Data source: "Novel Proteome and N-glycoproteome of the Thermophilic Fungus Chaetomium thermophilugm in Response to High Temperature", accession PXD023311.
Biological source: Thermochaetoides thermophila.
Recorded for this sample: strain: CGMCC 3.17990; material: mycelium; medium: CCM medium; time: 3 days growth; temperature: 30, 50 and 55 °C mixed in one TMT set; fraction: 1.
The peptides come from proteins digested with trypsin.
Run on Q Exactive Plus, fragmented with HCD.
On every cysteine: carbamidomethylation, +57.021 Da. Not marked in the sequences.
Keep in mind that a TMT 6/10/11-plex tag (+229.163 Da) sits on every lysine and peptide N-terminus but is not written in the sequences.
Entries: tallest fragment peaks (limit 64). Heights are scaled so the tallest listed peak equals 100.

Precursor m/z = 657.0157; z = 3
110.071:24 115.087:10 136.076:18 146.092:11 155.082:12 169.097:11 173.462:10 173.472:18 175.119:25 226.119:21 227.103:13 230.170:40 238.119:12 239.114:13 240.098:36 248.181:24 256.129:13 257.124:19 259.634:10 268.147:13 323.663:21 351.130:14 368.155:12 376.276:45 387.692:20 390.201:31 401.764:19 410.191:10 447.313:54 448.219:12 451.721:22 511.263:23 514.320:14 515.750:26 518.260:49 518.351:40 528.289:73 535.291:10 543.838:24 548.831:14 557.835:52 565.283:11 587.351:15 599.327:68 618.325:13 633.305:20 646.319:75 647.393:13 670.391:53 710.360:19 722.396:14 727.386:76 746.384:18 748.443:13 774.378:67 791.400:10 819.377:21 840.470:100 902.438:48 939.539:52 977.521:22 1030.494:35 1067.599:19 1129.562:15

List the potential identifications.
#1 CQQQQQVLQAPQQR, probability 0.99

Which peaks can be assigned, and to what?
175.12  y1
528.29  y4
599.33  y5
727.39  y6
840.47  y7
939.54  y8
1067.60  y9
390.20  b1
518.26  b2
646.32  b3
774.38  b4
902.44  b5
1030.49  b6
1129.56  b7
511.26  y4-NH3
710.36  y6-NH3
618.33  a3
746.38  a4
169.10  internal-AP
226.12  internal-PQ
257.12  internal-QQ
230.17  tag ion

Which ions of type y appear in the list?
y1, y4, y5, y6, y7, y8 and y9.

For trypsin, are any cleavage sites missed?
No.